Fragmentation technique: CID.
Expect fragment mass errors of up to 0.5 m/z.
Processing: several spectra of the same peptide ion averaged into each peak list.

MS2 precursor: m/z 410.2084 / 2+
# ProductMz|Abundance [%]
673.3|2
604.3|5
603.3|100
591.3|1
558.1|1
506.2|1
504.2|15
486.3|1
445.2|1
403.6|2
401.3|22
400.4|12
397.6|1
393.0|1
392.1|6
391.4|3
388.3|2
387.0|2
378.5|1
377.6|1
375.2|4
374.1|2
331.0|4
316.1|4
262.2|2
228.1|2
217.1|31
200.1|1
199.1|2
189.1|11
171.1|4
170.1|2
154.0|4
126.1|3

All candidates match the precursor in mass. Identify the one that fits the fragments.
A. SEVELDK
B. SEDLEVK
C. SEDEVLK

A, SEVELDK. Counting the matched b and y ions gives 9 for A, 5 for B and 3 for C.

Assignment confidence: near certain
Peak assignments: 375.2 [y3]; 504.2 [y4]; 603.3 [y5]; 217.1 [b2]; 316.1 [b3]; 445.2 [b4]; 673.3 [b6]; 199.1 [b2-H2O]; 189.1 [a2]; 401.3 [p-H2O(2+)]; 604.3 [y5 13C]